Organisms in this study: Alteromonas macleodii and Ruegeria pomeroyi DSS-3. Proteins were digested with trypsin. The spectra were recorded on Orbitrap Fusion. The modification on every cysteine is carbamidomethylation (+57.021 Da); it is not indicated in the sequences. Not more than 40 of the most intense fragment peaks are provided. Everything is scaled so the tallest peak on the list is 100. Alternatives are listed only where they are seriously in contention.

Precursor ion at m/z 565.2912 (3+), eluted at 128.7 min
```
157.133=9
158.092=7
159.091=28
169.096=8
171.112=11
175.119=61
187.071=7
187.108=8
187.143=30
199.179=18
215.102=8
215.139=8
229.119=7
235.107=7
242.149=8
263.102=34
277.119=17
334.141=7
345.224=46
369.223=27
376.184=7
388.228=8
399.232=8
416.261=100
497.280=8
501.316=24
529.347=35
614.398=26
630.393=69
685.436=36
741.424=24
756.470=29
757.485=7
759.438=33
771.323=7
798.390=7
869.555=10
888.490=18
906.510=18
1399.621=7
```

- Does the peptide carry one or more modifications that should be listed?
  No, nothing to report.

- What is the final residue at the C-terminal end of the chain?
  Arginine (R)

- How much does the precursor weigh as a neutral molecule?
  1692.852 Da. Working: subtract the proton mass 1.00728 from the m/z, then multiply by 3.

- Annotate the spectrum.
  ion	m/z
y1	175.12
y3	345.22
y4	416.26
y5	529.35
y6	630.39
y7	759.44
y8	906.51
b2	215.10
y1-NH3	158.09
y4-NH3	399.23
y7-H2O	741.42
y8-H2O	888.49
a2	187.11
int. GL	171.11
int. TI-CO	187.14
int. TI	215.14
int. IAG	242.15
int. FE	277.12

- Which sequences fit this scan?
  VDMNGTGLFETIAGLR, probability 99%

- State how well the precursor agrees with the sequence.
  Computed m/z 565.2908, giving +0.7 ppm error.

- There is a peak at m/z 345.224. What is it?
  The ion y3 accounts for m/z 345.224: the last 3 residues (GLR), charge 1+.

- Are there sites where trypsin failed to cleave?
  Missed cleavages: none.